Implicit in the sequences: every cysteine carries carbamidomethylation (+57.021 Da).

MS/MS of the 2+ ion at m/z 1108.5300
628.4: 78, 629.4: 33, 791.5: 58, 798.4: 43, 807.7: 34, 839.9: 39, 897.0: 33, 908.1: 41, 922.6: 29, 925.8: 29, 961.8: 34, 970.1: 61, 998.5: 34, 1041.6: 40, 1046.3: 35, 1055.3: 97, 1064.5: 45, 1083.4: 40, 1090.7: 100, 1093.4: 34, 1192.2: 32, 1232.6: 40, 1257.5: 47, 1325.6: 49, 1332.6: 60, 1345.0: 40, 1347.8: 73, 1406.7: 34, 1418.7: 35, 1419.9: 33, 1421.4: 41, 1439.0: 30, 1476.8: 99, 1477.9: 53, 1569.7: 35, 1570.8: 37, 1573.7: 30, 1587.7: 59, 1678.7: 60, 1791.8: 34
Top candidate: no reliable match

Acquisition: The origin of the sample is Rattus norvegicus. The sample was digested using trypsin. Acquisition was done on LTQ Orbitrap Velos. Fragment tolerance: 0.5 m/z.